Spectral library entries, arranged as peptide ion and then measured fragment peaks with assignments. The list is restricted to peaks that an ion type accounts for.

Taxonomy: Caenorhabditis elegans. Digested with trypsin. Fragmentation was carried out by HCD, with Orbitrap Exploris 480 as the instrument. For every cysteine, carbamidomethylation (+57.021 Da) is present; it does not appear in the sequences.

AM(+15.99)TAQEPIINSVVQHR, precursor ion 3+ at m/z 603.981
155.081; 0.13 b2-CH4SO
175.118; 0.64 y1
219.078; 0.41 b2
320.127; 0.19 b3
440.235; 0.25 y3
539.302; 0.45 y4
581.836; 0.75 y10++
638.369; 0.19 y5
648.267; 0.19 b6
725.403; 0.34 y6
822.416; 0.14 y7-NH3
839.444; 1.00 y7
952.531; 0.56 y8
1162.657; 0.51 y10
Posterior probability: 0.99

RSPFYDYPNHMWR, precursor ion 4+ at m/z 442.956
120.080; 0.20 F immonium
136.075; 1.00 Y immonium
171.100; 0.02 b3++
175.118; 0.06 y1
212.102; 0.04 int PN
216.145; 0.03 a2
226.127; 0.02 b2-H2O
244.139; 0.28 b2
251.101; 0.18 int YD-CO
261.122; 0.02 int YP
279.097; 0.10 int YD
315.154; 0.03 y4++
341.192; 0.03 b3
361.198; 0.06 y2
363.659; 0.02 y5-NH3++
372.172; 0.05 y5++
412.186; 0.10 y6-NH3++
420.698; 0.31 y6++
460.264; 0.19 a4
480.200; 0.01 int PNHM
488.258; 0.40 b4
492.235; 0.07 y3
493.718; 0.02 y7-NH3++
502.229; 0.13 y7++
559.739; 0.05 y8++
560.243; 0.06 y8++ isotope
623.324; 0.03 a5
629.294; 0.10 y4
641.274; 0.03 y9++
651.328; 0.02 b5
726.314; 0.02 y5-NH3
743.337; 0.10 y5
766.352; 0.06 b6
823.370; 0.02 y6-NH3
840.387; 0.24 y6
1003.457; 0.03 y7
Posterior probability: 0.99

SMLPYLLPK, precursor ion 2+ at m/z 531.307
129.102; 0.44 y1-H2O
136.075; 0.18 Y immonium
147.112; 0.41 y1
191.084; 1.00 a2
219.079; 0.94 b2
244.164; 0.32 y2
365.729; 0.47 y6++
374.209; 0.58 int LPY
487.289; 0.33 int LPYL
730.443; 0.82 y6
843.535; 0.14 y7
Posterior probability: 0.95

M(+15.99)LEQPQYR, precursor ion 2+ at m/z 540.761
136.075; 0.10 Y immonium
175.118; 0.20 y1
197.128; 0.16 b2-CH4SO
233.130; 0.92 a2
261.126; 0.34 b2
338.181; 0.11 y2
390.167; 0.31 b3
508.763; 0.18 precursor-CH4SO++
509.261; 0.19 precursor-CH4SO++ isotope
546.266; 0.19 y4-NH3
563.289; 1.00 y4
674.319; 0.16 y5-NH3
691.350; 0.63 y5
820.389; 0.82 y6
Posterior probability: 0.99

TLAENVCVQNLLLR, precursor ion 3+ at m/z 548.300
187.143; 1.00 a2
215.139; 0.42 b2
288.201; 0.24 y2
401.288; 0.26 y3
514.364; 0.33 y4
529.258; 0.29 b5
628.411; 0.78 y5
739.432; 0.27 y6-NH3
756.474; 0.61 y6
855.543; 0.36 y7
1015.573; 0.37 y8
Posterior probability: 0.90

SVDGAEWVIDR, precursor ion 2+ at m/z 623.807
159.112; 1.00 a2
175.118; 0.23 y1
187.107; 0.29 b2
244.091; 0.21 int DGA
290.144; 0.07 y2
403.228; 0.11 y3
436.220; 0.06 y7-NH3++
502.297; 0.14 y4
688.369; 0.27 y5
817.416; 0.27 y6
945.476; 0.31 y8
1060.499; 0.87 y9
Posterior probability: 0.99